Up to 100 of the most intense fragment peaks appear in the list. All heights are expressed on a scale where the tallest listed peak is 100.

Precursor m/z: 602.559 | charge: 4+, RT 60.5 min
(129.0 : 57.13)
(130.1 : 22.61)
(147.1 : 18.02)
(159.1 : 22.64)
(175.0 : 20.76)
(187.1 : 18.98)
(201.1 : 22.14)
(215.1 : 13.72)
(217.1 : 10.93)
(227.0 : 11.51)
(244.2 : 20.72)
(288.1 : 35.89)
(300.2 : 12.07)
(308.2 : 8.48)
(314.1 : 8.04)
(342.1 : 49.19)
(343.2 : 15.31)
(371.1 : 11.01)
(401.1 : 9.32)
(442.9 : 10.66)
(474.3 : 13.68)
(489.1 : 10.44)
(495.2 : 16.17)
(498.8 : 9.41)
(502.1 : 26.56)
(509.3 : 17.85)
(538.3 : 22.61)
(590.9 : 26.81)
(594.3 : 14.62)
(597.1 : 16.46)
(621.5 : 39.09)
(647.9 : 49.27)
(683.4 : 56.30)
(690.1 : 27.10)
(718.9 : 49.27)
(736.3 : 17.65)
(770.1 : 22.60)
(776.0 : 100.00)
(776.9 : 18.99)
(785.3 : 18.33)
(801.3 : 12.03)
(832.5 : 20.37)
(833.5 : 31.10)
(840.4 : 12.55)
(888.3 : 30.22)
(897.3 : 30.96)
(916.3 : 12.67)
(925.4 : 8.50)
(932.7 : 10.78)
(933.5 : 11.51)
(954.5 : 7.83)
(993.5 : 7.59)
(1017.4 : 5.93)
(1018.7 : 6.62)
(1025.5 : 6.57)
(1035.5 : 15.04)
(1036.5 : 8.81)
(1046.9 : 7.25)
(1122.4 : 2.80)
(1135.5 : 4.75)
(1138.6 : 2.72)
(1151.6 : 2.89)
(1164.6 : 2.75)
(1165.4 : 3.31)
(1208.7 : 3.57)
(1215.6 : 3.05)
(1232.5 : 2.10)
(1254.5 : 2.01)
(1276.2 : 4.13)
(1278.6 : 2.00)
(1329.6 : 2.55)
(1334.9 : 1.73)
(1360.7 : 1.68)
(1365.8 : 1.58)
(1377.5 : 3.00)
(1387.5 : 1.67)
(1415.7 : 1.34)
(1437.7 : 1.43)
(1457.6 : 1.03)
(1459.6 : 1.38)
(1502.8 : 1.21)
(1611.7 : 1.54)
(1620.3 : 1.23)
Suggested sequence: LTTDAIELNAANYTVWHYRR
Chance of being right: 0.99
Monoisotopic mass: 2406.2080 Da
Intensity explained: 42%
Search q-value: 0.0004
Assigned peaks: 776.0 = y12^2; 683.4 = y10^2; 647.9 = y9^2; 718.9 = y11^2; 288.1 = a3; 897.3 = y14^2; 590.9 = y8^2; 502.1 = b5; 159.1 = W immonium; 175.0 = y1; 832.5 = y13^2; 187.1 = a2; 509.3 = y7^2; 215.1 = b2; 916.3 = y6; 314.1 = y2-NH3; 954.5 = b9-NH3; 1046.9 = y17^2; 1025.5 = b10-NH3; 1017.4 = y7; 1138.6 = y19-H2O^2; 1365.8 = y10

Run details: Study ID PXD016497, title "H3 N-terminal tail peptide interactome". This sample is of Xenopus laevis origin. Streptavidin beads carrying biotinylated H3.3 tail peptides incubated with interphase or mitotic egg extracts, washed, on-bead trypsin/LysC digestion, C18 StageTip desalting; RSLCnano nanoLC coupled to an Orbitrap Fusion Tribrid; Sequest HF search (Proteome Discoverer). Conditions of this sample: material: egg extract; extract: biotinylated H3.3 N-terminal tail peptide pull-down, streptavidin beads. Enzyme used for proteolysis: trypsin. Fragmentation technique: HCD. Fragments were measured at unit resolution, so match them within 0.5 m/z.